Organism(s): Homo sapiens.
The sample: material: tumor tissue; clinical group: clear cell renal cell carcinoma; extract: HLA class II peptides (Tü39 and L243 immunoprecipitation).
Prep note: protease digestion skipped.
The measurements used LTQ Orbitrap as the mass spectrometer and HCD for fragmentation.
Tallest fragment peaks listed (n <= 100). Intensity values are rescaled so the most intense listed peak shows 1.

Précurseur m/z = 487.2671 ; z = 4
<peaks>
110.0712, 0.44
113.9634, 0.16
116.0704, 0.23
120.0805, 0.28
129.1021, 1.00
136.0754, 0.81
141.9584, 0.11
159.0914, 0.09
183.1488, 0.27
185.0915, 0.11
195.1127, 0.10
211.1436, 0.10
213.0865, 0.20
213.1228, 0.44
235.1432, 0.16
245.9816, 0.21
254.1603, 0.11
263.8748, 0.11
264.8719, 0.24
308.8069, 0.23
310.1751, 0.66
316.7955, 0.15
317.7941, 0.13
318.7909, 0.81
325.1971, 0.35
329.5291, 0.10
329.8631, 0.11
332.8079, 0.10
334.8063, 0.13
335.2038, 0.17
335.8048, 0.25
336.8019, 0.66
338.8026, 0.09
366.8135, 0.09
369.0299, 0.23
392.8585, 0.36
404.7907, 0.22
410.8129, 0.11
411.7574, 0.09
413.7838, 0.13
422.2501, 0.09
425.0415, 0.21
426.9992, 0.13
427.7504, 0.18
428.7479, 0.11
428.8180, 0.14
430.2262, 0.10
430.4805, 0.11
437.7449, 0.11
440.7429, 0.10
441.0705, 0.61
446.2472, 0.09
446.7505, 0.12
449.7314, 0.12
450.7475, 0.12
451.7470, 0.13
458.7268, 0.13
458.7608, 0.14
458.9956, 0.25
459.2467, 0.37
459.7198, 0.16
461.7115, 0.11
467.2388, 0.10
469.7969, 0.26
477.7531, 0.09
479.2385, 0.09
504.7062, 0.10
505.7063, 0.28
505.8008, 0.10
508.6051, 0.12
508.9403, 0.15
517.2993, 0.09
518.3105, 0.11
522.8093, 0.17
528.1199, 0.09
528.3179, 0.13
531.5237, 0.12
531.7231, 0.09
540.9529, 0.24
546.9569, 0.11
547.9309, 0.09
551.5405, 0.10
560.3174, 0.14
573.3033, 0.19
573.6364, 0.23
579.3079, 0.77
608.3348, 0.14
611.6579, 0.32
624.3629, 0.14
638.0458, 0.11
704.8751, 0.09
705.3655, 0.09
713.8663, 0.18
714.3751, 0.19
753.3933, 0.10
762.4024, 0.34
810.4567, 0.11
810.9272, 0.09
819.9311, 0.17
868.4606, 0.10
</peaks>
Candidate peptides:
#1 LPPDFEKEGNRPKKPPP (prob. 99%)
PTMs: none
Chemical formula: C89H140N24O25
Calculated mass: 1945.0421 Da
Error: -1.5 ppm
Bond coverage: 8 of 16
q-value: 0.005
Source protein: SH3 domain-containing kinase-binding protein 1 (SH3KBP1, Q96B97)
Organism: Homo sapiens
Observed mass: 1945.039 Da
Order not shown by the fragments: D4-E6, E8-K14
Fragment assignments: 116.0704 = y1, 213.1228 = y2, 310.1751 = y3, 560.3174 = y10^2+, 624.3629 = y11^2+, 819.9311 = y14^2+, 546.9569 = y14^3+, 868.4606 = y15^2+, 579.3079 = y15^3+, 611.6579 = y16^3+, 458.9956 = y16^4+, 211.1436 = b2, 195.1127 = y2-18, 810.9272 = y14-18^2+, 183.1488 = a2, 120.0805 = immonium F, 459.2467 = y16^4+ iso1